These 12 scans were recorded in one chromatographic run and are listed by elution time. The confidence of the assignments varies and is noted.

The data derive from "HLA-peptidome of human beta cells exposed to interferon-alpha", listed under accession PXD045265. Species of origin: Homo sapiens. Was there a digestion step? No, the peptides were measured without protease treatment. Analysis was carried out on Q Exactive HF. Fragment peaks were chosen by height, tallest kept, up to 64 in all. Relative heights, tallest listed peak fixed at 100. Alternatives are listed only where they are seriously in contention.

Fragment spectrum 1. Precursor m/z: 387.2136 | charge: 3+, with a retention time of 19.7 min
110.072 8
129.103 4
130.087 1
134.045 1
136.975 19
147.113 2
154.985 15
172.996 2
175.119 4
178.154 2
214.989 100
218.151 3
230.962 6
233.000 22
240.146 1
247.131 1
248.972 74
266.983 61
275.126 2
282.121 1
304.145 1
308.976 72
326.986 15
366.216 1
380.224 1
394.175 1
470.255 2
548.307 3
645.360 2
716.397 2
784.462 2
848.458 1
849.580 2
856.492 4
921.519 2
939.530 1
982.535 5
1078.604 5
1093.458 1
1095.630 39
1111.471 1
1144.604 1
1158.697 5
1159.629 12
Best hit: RM[+15.9949]PPPPRHR
Match probability: 0.90
Alternative assignments: -
Precursor error: -0.3 ppm; Bond coverage: 4 of 8; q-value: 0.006
Ion assignments:
p	1159.629
imm(H)	110.072
y7	856.492
y1	175.119
y4-NH3	548.307
b7-CH4SO	784.462
b8-CH4SO	921.519
y5-NH3	645.360
y8-CH4SO	939.530
b2	304.145
b7	848.458
b2-CH4SO	240.146
y6 2+	380.224

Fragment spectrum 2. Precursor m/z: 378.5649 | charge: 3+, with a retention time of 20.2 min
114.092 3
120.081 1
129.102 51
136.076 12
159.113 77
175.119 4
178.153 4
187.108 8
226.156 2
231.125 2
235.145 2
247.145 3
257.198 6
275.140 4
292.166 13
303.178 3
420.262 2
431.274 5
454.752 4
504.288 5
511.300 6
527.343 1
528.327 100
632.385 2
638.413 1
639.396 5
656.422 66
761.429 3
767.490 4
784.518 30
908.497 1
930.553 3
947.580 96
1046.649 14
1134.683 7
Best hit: SVYKKPKQR
Match probability: 0.99
Alternative assignments: -
Precursor error: +1.1 ppm; Bond coverage: 8 of 8; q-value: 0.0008
Ion assignments:
y4	528.327
y7	947.580
a2	159.113
y5	656.422
y6	784.518
y8	1046.649
internal-YK	292.166
imm(Y)	136.076
b2	187.108
internal-KK	257.198
y4-NH3	511.300
y5-NH3	639.396
y3	431.274
y1	175.119
y6-NH3	767.490
y7-NH3	930.553
y2	303.178
internal-YKK	420.262
b4-NH3 2+	231.125
internal-KP	226.156
Further peaks fit a co-eluting peptide: KVFEKSRNK (3+), giving y4 504.288, y5 632.385, y6 761.429, y7 908.497

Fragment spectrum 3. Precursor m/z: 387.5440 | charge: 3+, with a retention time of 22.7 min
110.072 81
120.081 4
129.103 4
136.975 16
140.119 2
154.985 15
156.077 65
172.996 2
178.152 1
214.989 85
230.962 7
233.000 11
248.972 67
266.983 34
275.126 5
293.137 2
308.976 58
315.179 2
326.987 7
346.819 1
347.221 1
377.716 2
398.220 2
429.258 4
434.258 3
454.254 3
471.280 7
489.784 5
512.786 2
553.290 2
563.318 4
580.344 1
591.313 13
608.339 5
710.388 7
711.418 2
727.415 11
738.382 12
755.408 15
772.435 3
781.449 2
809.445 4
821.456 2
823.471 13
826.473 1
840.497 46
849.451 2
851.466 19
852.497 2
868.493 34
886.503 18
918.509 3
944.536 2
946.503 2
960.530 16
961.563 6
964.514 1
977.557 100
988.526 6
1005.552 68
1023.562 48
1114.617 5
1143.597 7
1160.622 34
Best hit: RSARHFLHH
Match probability: 0.99
Alternative assignments: -
Precursor error: -0.8 ppm; Bond coverage: 6 of 8; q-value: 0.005
Ion assignments:
a8	977.557
imm(H)	110.072
b8	1005.552
y1	156.077
a7	840.497
p	1160.622
b7	868.493
b7-NH3	851.466
b6	755.408
b5-NH3	591.313
b6-NH3	738.382
a6	727.415
b4	471.280
b8-NH3	988.526
y2-H2O	275.126
b5	608.339
imm(F)	120.081
b4-NH3	454.254
y4	553.290
internal-HFL	398.220
y2	293.137
b3	315.179
a5	580.344

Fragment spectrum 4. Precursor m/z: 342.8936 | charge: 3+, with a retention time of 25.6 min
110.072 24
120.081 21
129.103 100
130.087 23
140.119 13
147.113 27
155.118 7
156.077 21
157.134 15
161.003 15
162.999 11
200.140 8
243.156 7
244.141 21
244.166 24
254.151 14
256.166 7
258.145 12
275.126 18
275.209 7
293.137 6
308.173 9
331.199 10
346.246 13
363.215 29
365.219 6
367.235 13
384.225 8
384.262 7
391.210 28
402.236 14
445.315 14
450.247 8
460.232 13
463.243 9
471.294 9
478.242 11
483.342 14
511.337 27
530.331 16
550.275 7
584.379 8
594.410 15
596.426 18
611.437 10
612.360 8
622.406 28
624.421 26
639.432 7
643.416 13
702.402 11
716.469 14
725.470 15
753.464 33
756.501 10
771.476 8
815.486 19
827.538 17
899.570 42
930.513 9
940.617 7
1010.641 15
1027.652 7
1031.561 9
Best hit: KAALLKASPK
Match probability: 0.99
Alternative assignments: -
Precursor error: -0.7 ppm; Bond coverage: 8 of 9; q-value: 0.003
Ion assignments:
y1-H2O	129.103
y1	147.113
y2	244.166
y1-NH3	130.087
y8	827.538
y5	530.331
y4	402.236
b3-NH3	254.151
y6	643.416
b4-NH3	367.235
y7	756.501
y3	331.199
b2	200.140
y4-H2O	384.225
internal-AAL	256.166
b4	384.262
Further peaks fit a co-eluting peptide: RSFSSGLHH (3+), giving y1 156.077, b2 244.141, y2 293.137, b3 391.210, y4 463.243, b4 478.242, y5 550.275

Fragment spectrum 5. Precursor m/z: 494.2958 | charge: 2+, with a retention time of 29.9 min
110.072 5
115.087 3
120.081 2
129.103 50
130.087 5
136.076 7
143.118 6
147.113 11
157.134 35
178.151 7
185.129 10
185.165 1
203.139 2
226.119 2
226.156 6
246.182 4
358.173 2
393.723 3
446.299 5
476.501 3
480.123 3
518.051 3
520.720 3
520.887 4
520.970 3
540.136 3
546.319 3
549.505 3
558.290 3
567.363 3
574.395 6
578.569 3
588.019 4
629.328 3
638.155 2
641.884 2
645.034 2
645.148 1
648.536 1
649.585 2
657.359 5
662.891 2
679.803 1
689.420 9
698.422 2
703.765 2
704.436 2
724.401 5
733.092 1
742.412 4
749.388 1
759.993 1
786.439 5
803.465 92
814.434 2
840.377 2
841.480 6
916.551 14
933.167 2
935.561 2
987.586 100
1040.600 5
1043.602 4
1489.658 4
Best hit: AINDKSIVK
Match probability: 0.99
Alternative assignments: -
Precursor error: +1.0 ppm; Bond coverage: 8 of 8; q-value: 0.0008
Ion assignments:
p	987.586
y7	803.465
y1-H2O	129.103
a2	157.134
y8	916.551
y1	147.113
b2	185.129
y6	689.420
y5	574.395
b8	841.480
y4	446.299
y1-NH3	130.087
y7-NH3	786.439
b7-H2O	724.401
b7	742.412
y2	246.182
b6	629.328
y7-NH3 2+	393.723
internal-NDK	358.173

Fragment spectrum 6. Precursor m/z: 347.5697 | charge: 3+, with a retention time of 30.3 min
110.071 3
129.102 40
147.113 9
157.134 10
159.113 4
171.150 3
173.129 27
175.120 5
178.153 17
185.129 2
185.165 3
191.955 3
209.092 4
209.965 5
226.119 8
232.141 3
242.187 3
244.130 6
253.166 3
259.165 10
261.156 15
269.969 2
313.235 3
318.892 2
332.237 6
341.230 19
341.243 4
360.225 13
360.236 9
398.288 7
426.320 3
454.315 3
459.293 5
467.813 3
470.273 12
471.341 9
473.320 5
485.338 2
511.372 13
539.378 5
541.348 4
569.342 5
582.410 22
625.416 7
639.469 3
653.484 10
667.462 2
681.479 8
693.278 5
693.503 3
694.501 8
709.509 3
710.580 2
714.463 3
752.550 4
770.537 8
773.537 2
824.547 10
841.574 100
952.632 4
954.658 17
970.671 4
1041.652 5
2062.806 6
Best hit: ALRIKVVNK
Match probability: 0.99
Alternative assignments: -
Precursor error: +0.6 ppm; Bond coverage: 8 of 8; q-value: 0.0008
Ion assignments:
y1-H2O	129.102
b5	582.410
b3	341.230
y2	261.156
y3	360.225
internal-LRIK	511.372
a2	157.134
a6	653.484
y1	147.113
b6	681.479
internal-RIK	398.288
b6-H2O 2+	332.237
y2-NH3	244.130
y4	459.293
y8-NH3	952.632
b6 2+	341.243
a4	426.320
b4	454.315
a3	313.235
y8 2+	485.338
b2	185.129

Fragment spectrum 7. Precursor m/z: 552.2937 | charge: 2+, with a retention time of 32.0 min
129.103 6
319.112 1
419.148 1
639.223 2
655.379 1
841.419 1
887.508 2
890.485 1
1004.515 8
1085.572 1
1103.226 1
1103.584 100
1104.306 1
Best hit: SERDRTLQV
Match probability: 0.60
Alternative assignments: -
Ion assignments:
p	1103.584
y7	887.508
b7-NH3	841.419

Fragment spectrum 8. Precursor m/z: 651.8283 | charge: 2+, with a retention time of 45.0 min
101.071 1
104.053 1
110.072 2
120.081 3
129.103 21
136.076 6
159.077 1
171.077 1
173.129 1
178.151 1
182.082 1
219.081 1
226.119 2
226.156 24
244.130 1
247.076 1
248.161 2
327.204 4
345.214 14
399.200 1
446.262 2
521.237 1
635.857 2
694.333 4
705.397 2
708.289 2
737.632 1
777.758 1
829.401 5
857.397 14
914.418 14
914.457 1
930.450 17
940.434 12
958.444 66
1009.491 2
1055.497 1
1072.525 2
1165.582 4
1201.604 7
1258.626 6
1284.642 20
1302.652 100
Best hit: GERGFFYTPKT
Match probability: 0.90
Alternative assignments: -
Precursor error: +1.2 ppm; Bond coverage: 4 of 10; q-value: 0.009
Ion assignments:
p	1302.652
b8	958.444
a8	930.450
y3	345.214
b7	857.397
b8-H2O	940.434
imm(Y)	136.076
a7	829.401
y3-H2O	327.204
b6	694.333
b10-H2O	1165.582
imm(F)	120.081
y4	446.262
y2	248.161
b9	1055.497
a2	159.077

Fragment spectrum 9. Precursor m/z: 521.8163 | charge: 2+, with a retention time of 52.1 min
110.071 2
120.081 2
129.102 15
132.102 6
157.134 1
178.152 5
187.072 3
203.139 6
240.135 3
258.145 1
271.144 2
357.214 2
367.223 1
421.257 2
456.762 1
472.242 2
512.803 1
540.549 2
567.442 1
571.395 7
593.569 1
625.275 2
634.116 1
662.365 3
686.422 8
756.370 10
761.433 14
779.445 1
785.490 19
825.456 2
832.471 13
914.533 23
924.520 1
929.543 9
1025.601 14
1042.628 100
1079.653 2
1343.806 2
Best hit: KEVDGLLRI
Match probability: 0.95
Alternative assignments: -
Precursor error: -0.2 ppm; Bond coverage: 5 of 8; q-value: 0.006
Ion assignments:
p	1042.628
y8	914.533
y7	785.490
y6	686.422
y5	571.395
y1	132.102
b2-H2O	240.135
b4	472.242
b3	357.214
b2	258.145

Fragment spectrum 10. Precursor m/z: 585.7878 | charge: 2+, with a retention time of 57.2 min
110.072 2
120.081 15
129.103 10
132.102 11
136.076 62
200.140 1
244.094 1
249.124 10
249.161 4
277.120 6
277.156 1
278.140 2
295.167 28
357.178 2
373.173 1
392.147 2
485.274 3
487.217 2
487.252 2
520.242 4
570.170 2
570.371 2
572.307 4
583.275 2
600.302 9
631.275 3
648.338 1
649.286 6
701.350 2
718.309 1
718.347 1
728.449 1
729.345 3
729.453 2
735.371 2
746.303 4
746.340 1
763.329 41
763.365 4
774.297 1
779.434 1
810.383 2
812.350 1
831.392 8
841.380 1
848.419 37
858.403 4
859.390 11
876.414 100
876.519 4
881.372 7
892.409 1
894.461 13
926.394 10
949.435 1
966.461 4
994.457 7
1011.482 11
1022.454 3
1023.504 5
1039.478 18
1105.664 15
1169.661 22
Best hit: FEDKENIYI
Match probability: 0.99
Alternative assignments: -
Precursor error: +0.5 ppm; Bond coverage: 8 of 8; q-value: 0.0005
Ion assignments:
b7	876.414
imm(Y)	136.076
b6	763.329
a7	848.419
y2	295.167
b8	1039.478
imm(F)	120.081
y7	894.461
a8	1011.482
y1	132.102
b7-NH3	859.390
a2	249.124
b2	277.120
b5	649.286
y8	1023.504
b6-NH3	746.303
b4	520.242
b7-H2O	858.403
b5-H2O	631.275
b8-NH3	1022.454
internal-KENI	485.274
b3	392.147
internal-ENI	357.178
internal-DKEN	487.217
y6	779.434
y2-H2O	277.156
internal-EDK	373.173
internal-EN	244.094

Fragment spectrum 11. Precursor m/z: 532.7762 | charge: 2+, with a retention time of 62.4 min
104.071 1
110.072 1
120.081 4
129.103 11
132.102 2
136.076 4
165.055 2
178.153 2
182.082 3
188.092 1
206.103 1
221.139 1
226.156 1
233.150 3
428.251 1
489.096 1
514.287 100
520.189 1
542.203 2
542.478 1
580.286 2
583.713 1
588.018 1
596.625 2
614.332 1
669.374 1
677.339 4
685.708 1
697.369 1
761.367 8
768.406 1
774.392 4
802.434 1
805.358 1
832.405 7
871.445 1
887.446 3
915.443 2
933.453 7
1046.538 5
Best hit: KLADWM[+15.9949]ATL
Match probability: 0.99
Alternative assignments: -
Precursor error: +0.6 ppm; Bond coverage: 5 of 8; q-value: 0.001
Ion assignments:
b6	761.367
b8	933.453
b7	832.405
y2	233.150
y1	132.102
b8-H2O	915.443
b5	614.332
b7-CH4SO	768.406
y7-H2O	805.358
b6-CH4SO	697.369
b4	428.251

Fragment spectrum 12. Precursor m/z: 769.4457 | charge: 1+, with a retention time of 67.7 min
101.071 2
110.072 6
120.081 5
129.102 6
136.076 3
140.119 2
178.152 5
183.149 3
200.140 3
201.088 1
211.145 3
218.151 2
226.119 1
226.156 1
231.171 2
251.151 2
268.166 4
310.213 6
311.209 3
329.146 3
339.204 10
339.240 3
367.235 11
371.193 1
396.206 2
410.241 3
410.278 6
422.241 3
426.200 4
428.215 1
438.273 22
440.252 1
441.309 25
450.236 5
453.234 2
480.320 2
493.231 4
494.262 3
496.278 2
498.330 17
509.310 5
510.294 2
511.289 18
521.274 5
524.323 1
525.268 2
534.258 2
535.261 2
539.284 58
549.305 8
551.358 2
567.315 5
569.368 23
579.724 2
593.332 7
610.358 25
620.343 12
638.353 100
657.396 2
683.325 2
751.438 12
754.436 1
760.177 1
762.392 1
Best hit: AEAGPIVI
Match probability: 0.99
Alternative assignments: -
Precursor error: +0.3 ppm; Bond coverage: 6 of 7; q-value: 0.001
Ion assignments:
b7	638.353
b6	539.284
y4	441.309
a7	610.358
y6	569.368
a6	511.289
y5	498.330
p-H2O	751.438
b7-H2O	620.343
internal-GPIV	367.235
internal-AGPI	339.204
internal-PIV	310.213
b6-H2O	521.274
b5	426.200
internal-GPI	268.166
internal-PI	211.145
internal-PI-CO	183.149
b4	329.146
y2	231.171
internal-AGP	226.119
b2	201.088